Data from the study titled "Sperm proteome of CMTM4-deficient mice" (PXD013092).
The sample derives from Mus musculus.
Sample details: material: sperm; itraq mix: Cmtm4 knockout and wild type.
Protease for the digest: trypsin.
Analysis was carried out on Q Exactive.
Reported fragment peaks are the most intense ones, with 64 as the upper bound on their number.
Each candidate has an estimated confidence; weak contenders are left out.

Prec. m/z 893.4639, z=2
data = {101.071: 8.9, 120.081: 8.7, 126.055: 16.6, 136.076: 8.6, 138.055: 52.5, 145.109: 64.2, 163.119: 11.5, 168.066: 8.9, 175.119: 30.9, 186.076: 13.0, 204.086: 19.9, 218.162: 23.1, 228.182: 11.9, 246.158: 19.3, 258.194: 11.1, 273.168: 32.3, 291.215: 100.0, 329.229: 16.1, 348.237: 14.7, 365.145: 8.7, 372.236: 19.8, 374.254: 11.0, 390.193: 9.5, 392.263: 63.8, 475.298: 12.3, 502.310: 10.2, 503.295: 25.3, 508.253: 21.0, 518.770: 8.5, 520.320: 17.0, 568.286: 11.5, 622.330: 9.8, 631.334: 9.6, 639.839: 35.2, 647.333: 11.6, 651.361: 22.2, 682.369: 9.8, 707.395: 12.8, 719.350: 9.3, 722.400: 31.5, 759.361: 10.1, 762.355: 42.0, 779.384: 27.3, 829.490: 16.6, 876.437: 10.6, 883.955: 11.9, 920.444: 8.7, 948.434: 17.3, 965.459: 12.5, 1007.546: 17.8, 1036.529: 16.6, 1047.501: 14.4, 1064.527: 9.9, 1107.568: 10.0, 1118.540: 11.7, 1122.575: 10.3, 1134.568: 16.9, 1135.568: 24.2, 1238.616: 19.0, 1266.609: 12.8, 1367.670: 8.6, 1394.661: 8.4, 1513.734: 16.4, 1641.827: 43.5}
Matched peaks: 101.071 [immonium Q], 120.081 [immonium F], 145.109 [cleaved tag], 218.162 [a1], 246.158 [b1], 291.215 [y1], 374.254 [y2-H2O], 392.263 [y2], 502.310 [y3-H2O], 503.295 [y3-NH3], 508.253 [b3], 520.320 [y3], 568.286 [b8^2], 631.334 [y9-NH3^2], 639.839 [y9^2], 647.333 [b4-NH3], 651.361 [y4], 722.400 [y5], 762.355 [b5-NH3], 779.384 [b5], 948.434 [b6-NH3], 965.459 [b6], 1007.546 [y7], 1036.529 [a7], 1047.501 [b7-NH3], 1064.527 [b7], 1107.568 [a8], 1118.540 [b8-NH3], 1122.575 [y8], 1135.568 [b8], 1238.616 [a9], 1266.609 [b9], 1394.661 [b10]
Candidates, best first:
1. (+144.10)-TFDRDWVAMQTK(+144.10) (very high)
Error: +0.5 ppm | Share of listed intensity explained: 60% | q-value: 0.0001 | Protein match: Cytochrome c oxidase subunit 4 isoform 1, mitochondrial (Cox4i1, P19783) | Location: 132-143 | Taxon: Mus musculus | Peptide ends: one end was not made by the enzyme | Residues whose order the peaks leave open: F2-D3